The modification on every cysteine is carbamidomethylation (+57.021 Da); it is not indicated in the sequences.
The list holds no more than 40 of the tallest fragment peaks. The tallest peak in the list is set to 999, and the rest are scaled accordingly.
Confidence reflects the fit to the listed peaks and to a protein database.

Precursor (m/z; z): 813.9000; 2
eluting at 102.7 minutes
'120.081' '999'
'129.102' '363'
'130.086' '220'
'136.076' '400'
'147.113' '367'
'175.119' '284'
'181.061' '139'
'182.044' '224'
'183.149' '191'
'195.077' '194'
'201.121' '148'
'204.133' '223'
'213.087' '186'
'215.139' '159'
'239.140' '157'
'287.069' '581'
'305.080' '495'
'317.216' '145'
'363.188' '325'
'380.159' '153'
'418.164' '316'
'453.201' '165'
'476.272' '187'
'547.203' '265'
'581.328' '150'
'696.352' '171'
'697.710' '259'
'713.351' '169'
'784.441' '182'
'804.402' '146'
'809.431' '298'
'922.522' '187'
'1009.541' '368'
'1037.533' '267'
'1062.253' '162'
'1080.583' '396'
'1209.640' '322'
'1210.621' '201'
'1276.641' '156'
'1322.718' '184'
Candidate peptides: {"(+42.01)-DM(+15.99)LEASILDTYLGK": "favoured"}
Measured neutral mass: 1625.785 Da
Ion assignments: 147.113 y1, 204.133 y2, 317.216 y3, 581.328 y5, 696.352 y6, 809.431 y7, 922.522 y8, 1009.541 y9, 1080.583 y10, 1209.640 y11, 1322.718 y12, 305.080 b2, 418.164 b3, 547.203 b4, 129.102 y1-H2O, 130.086 y1-NH3, 287.069 b2-H2O, 201.121 int SI, 136.076 imm(Y)

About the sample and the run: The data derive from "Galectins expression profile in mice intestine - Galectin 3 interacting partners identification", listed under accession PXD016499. Origin (species): Mus musculus. Conditions of this sample: strain: C57BL/6; material: jejunum enterocytes. Digestion: trypsin. MS2 fragmentation method: HCD.